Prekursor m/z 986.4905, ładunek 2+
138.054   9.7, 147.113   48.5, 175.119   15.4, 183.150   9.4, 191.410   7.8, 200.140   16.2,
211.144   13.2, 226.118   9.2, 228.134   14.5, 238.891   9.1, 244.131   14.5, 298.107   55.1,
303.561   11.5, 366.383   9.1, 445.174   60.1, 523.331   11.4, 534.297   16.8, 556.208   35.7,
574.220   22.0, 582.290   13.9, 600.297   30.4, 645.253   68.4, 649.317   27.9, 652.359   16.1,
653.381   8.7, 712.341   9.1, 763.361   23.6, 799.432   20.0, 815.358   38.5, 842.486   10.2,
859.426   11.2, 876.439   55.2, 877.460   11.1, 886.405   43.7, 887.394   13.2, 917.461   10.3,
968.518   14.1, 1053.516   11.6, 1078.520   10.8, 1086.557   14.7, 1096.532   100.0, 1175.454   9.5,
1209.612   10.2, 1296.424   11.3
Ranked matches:
- NLDKEYLPIAGLAEFC[Trioxidation]K: 90%
Modifications: trioxidation on C16 | Theoretical neutral mass: 1970.9659 Da | Error: +0.3 ppm | Intensity explained: 71% | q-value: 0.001
Peak annotations: y_1 147.113, int LP-CO 183.150, a_2 200.140, int LP 211.144, b_2 228.134, int DK 244.131, y_2 298.107, y_3 445.174, y_4-H2O 556.208, y_4 574.220, b_5-H2O 582.290, b_5 600.297, y_5 645.253, b_6 763.361, y_7 815.358, b_7-NH3 859.426, b_7 876.439, y_8 886.405, y_10-H2O 1078.520, y_10 1096.532, y_11 1209.612

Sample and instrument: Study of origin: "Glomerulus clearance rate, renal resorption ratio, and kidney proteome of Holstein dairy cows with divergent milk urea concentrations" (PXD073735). The biological source of the sample is Bos taurus. The sample: strain: German Holstein; material: kidney cortex and medulla; medium: total mixed ration, 15% crude protein. Digest: trypsin. Run on Q Exactive HF.